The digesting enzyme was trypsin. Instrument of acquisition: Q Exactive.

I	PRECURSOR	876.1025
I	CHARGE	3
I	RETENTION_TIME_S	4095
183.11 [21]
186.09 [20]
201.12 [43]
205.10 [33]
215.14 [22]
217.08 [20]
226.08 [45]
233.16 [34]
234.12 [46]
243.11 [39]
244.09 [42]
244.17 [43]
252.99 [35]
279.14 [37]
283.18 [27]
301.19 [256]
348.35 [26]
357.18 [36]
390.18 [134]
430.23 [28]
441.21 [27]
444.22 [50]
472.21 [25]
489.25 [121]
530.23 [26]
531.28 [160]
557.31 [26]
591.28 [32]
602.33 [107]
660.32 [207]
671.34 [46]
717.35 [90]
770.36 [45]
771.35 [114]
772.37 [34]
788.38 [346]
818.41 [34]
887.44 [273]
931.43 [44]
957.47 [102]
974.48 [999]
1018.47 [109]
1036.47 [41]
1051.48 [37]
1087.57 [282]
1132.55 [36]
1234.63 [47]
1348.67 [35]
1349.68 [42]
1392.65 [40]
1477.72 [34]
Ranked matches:
1. FGGQVLDTMSIENFISVQETEGPK: near certain, 99%
Share of listed intensity explained: 92% | Bonds covered: 19 of 23 | Observed mass: 2625.286 Da | Order not fixed by the main ion series: F1-G2, G3-Q4, M9-S10, P23-K24
Ion assignments: y2 = 244.17, y3 = 301.19, y4 = 430.23, y5 = 531.28, y6 = 660.32, y7 = 788.38, y8 = 887.44, y8²⁺ = 444.22, y9 = 974.48, y10 = 1087.57, y11 = 1234.63, y12 = 1348.67, y13 = 1477.72, b2 = 205.10, b4 = 390.18, b5 = 489.25, b6 = 602.33, b7 = 717.35, b8 = 818.41, b10 = 1036.47, b13 = 1392.65, y3-H2O = 283.18, y7-H2O = 770.36, y7-NH3 = 771.35, y9-NH3 = 957.47, b5-NH3 = 472.21, b9-H2O = 931.43, b10-H2O = 1018.47, b11-NH3 = 1132.55, a3 = 234.12, SI-H2O internal = 183.11, GQ internal = 186.09, SI internal = 201.12, DT internal = 217.08, EN-H2O internal = 226.08, GGQ internal = 243.11, EN internal = 244.09, IEN internal = 357.18, y12 iso1 = 1349.68